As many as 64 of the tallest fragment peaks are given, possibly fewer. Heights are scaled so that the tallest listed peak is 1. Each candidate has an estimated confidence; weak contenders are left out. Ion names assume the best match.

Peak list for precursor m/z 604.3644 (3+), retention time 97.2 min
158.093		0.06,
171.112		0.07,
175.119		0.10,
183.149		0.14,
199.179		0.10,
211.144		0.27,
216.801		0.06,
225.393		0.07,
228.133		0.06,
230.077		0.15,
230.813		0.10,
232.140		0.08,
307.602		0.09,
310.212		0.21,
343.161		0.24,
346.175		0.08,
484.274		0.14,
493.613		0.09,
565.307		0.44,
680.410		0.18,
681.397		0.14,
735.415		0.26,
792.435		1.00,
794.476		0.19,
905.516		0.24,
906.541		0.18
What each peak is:
* 158.093 = y1-NH3
* 171.112 = int. IG
* 175.119 = y1
* 183.149 = int. PL-CO
* 211.144 = int. PL
* 228.133 = int. IGG
* 232.140 = y2
* 310.212 = int. PLV
* 565.307 = y5
* 735.415 = y7
* 792.435 = y8
* 905.516 = y9
Top hit: [Acetyl]-AEKPLVLIIGGLGYIGR
How sure: fairly confident
Alternatives: none
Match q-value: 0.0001; From protein: UDP-arabinose 4-epimerase 1 (MMYC01_202321, A0A175WEL9); Protein's organism: Madurella mycetomatis; Neutral mass: 1810.071 Da; Stretches of unproven order: A1-I8, G11-L12, G13-I15

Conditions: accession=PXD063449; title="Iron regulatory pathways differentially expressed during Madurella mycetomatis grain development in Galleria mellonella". The sample originates from Madurella mycetomatis. Conditions of this sample: strain: MM55; material: mycelia; treatment: iron limitation; time: 7 days; medium: iron-deplete yeast nitrogen base with glucose and glutamine, pH 6.5; extract: SDS lysate, FASP tryptic digest. Proteins were digested with trypsin. Peptides were fragmented with HCD and the spectra were recorded on Q Exactive.